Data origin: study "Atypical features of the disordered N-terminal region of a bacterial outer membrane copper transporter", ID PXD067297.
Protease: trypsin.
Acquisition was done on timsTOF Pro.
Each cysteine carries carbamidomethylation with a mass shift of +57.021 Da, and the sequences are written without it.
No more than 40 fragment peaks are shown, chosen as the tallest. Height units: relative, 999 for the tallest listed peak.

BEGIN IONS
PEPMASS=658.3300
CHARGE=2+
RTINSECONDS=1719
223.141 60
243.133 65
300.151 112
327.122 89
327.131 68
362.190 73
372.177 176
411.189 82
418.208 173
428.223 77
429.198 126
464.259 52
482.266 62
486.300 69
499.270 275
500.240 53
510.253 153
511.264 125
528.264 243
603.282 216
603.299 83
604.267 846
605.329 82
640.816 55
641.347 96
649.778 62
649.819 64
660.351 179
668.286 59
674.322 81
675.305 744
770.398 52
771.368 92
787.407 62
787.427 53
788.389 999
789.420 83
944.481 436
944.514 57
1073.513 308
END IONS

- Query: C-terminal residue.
  R, arginine.

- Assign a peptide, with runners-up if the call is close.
  1. ELEGVLAGEGQ(+0.98)GR (95%)

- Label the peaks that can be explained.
  788.389: y8
604.267: y6
675.305: y7
944.481: y10
1073.513: y11
528.264: b5
372.177: b3
418.208: y4
510.253: b5-H2O
429.198: b4
641.347: b6
771.368: y8-NH3
411.189: b4-H2O
243.133: b2
649.819: parent-NH3++